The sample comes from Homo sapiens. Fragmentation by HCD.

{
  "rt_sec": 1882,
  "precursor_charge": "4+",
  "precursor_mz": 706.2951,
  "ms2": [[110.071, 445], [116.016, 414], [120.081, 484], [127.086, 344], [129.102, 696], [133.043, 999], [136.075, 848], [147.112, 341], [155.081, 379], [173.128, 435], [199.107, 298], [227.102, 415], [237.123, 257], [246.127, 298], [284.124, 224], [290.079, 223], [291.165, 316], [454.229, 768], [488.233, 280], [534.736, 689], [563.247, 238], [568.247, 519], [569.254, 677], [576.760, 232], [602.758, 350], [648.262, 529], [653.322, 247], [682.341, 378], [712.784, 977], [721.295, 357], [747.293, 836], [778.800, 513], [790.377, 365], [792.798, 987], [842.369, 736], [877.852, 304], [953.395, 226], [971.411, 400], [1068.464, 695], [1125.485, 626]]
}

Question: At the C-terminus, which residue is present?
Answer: That is lysine (K).

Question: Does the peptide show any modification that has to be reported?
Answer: Yes. To be listed: carbamidomethylation on C8, carbamidomethylation on C9, carbamidomethylation on C11 and carbamidomethylation on C16.

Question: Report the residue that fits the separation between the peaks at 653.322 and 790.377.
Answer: The difference is 137.055, which corresponds to histidine (H), residue mass 137.059.

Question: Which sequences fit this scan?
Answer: YRWFHNAC(cam)C(cam)EC(cam)IGPEC(cam)IDYGSK (almost certain, 99%)

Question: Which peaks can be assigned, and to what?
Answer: 147.11 -> y(1), 291.17 -> y(3), 454.23 -> y(4), 569.25 -> y(5), 682.34 -> y(6), 842.37 -> y(7), 971.41 -> y(8), 1068.46 -> y(9), 534.74 -> y(9)++, 1125.49 -> y(10), 563.25 -> y(10)++, 653.32 -> b(4), 790.38 -> b(5), 488.23 -> b(7)++, 568.25 -> b(8)++, 648.26 -> b(9)++, 712.78 -> b(10)++, 792.80 -> b(11)++, 877.85 -> b(13)++, 129.10 -> y(1)-H2O, 953.40 -> y(8)-H2O, 127.09 -> GP-CO internal, 155.08 -> GP internal, 199.11 -> PE-CO internal, 227.10 -> PE internal, 284.12 -> GPE internal, 290.08 -> C(cam)E internal, 110.07 -> imm(H), 120.08 -> imm(F), 133.04 -> imm(C(cam)), 136.08 -> imm(Y)

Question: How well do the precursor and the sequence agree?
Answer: Error in ppm: +0.3 (calculated m/z 706.2949).

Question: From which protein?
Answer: Twisted gastrulation protein homolog 1 (TWSG1, Q9GZX9), residues 193 to 214.

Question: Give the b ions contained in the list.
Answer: b4, b5, b7, b8, b9, b10, b11 and b13.

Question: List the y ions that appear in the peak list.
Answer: y1, y3, y4, y5, y6, y7, y8, y9 and y10.